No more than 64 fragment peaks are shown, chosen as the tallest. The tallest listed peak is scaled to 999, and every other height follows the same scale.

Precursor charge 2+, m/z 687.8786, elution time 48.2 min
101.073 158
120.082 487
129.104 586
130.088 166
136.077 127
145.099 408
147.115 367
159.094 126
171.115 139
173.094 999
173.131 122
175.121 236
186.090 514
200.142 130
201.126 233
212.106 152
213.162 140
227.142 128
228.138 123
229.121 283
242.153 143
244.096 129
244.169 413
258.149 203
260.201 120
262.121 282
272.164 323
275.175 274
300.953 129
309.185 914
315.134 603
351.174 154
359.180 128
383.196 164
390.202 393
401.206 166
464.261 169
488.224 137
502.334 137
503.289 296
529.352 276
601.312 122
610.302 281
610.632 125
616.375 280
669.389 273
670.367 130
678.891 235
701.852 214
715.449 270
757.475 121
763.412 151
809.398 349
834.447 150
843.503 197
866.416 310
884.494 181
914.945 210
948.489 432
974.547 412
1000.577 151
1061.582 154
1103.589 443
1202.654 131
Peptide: TAVEMQVIIDQK (prob. 0.99)
Formula: C59H103N15O20S
Explained intensity: 42%
Bond coverage: 10 of 11
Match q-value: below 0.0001
Residues whose order the peaks leave open: T1-A2
Fragment assignments: {"imm Q": 101.073, "y1-18": 129.104, "y1-17": 130.088, "a2": 145.099, "y1": 147.115, "b2": 173.094, "a3": 244.169, "y2-17": 258.149, "b3": 272.164, "y2": 275.175, "MQV internal": 359.180, "b4-18": 383.196, "y3": 390.202, "b4": 401.206, "VEMQ internal": 488.224, "y4": 503.289, "y5": 616.375, "y6": 715.449, "y7": 843.503, "y8": 974.547, "y9": 1103.589, "y10": 1202.654}
Another precursor seems to contribute: ANEINADAILM(ox)GK, 2+, precursor 688.36. Ions: b2 186.090, b3 315.134, y3 351.174, y4 464.261, y7 763.412, y8 834.447, y9 948.489, y10 1061.582

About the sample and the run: Sample conditions: material: bacterial cells; medium: meat simulation medium; time: exponential growth phase. Protein digestion was performed with trypsin. Recorded with HCD fragmentation (instrument: Q Exactive HF-X).